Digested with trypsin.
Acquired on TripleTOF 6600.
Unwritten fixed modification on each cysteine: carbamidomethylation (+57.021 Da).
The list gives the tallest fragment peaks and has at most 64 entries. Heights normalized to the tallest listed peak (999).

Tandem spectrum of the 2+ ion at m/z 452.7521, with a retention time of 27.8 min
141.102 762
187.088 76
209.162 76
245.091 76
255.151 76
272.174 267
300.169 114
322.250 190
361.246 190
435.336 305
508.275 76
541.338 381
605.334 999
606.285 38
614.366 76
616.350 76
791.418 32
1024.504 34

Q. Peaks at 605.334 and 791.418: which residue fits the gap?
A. The gap equals 186.084 and corresponds to tryptophan (W), which has a residue mass of 186.079.

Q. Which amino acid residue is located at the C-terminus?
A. It is lysine (K).

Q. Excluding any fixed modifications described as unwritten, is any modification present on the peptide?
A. Yes. The peptide carries the following: oxidation on M4.

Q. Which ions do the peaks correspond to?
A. 272.174: a2, 300.169: b2, 361.246: y3, 508.275: y4, 541.338: y5-CH4SO, 605.334: y5, 791.418: y6

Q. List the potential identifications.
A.
#1 LWPM[Oxidation]LTK [98%]

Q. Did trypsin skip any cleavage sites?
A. It has none.

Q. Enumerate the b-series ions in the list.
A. b2.

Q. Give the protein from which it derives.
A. Elongation factor 2 (LOC101493895, A0A1S2XIS4), residues 294 to 300 (shared; other genes: 2).